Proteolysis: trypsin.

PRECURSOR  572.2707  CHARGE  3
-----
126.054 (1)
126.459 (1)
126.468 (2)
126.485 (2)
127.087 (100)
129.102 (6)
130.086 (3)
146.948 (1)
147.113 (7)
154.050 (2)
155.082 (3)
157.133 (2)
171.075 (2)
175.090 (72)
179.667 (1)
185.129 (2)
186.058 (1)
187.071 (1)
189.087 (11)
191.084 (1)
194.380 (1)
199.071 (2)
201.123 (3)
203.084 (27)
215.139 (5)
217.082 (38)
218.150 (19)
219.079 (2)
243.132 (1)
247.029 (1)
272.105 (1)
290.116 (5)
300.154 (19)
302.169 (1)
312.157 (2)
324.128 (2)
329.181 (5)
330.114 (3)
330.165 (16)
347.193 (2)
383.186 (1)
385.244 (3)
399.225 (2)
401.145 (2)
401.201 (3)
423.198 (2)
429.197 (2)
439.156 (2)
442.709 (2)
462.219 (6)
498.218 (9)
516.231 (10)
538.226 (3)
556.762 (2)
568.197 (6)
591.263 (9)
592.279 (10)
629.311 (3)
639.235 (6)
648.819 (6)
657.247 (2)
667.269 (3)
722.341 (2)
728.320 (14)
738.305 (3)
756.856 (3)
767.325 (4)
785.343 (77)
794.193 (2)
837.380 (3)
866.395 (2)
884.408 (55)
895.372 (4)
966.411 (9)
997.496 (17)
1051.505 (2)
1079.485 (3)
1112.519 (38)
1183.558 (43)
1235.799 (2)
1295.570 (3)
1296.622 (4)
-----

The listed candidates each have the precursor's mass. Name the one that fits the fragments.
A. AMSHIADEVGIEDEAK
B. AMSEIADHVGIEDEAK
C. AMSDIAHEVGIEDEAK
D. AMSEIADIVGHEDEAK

Best fit: D
Matches (b and y ions) = 8 for A, 15 for B, 8 for C and 18 for D.

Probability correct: 99%
Labelled peaks: y_1 +K = 147.113, y_2 +A = 218.150, y_3 +E = 347.193, y_4 +D = 462.219, y_5 +E = 591.263, y_6 +H = 728.320, y_7 +G = 785.343, y_8 +V = 884.408, y_8^2 = 442.709, y_9 +I = 997.496, y_10 +D = 1112.519, y_10^2 = 556.762, y_11 +A = 1183.558, y_11^2 = 592.279, y_12^2 +I = 648.819, y_14^2 +SE = 756.856, b_2 +AM = 203.084, b_3 +S = 290.116, y_1-18 = 129.102, y_1-17 = 130.086, y_2-17 = 201.123, y_3-18 = 329.181, y_3-17 = 330.165, y_7-18 = 767.325, y_8-18 = 866.395, b_3-18 = 272.105, b_4-18 = 401.145, a_2 = 175.090, int(IA-28) = 157.133, int(IA) = 185.129, int(AD) = 187.071, int(SE-28) = 189.087, int(MS-28) = 191.084, int(SE-18) = 199.071, int(EI-28) = 215.139, int(SE) = 217.082, int(MS) = 219.079, int(EI) = 243.132, int(IAD) = 300.154, int(GHE) = 324.128, int(ADIV) = 399.225, int(SEIA) = 401.201, int(VGHE) = 423.198, int(EIAD) = 429.197, int(GHED) = 439.156